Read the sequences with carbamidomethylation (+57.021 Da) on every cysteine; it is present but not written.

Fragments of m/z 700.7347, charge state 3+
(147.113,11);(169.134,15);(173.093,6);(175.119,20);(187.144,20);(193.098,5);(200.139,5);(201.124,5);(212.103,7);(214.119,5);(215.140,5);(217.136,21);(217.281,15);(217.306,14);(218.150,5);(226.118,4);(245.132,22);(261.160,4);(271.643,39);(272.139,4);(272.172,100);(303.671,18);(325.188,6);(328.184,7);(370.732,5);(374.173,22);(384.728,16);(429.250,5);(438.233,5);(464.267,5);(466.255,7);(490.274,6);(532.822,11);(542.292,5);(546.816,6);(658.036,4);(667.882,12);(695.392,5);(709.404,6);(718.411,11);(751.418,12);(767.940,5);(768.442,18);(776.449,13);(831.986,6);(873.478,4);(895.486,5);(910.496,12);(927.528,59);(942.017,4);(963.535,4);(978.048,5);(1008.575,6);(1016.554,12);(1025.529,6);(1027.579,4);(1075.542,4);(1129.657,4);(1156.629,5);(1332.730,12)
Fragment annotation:
m/z 175.119: y1+ +R
m/z 1332.730: y13+
m/z 542.292: b5+
m/z 768.442: b7+ +LL
m/z 963.535: b19++
m/z 328.184: y7-NH3++
m/z 927.528: y18-H2O++
m/z 201.124: a2+
What it could be:
1. VEELALLAPLHNKANAAGIR - weak, 60%
Neutral mass: 2099.182 Da

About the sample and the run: Organism of origin: Streptococcus mutans serotype C. The sample: material: cytoplasmic membrane; medium: Terleckyj defined medium; genotype: wild type. The digest was prepared with trypsin. Instrument of acquisition: Q Exactive HF.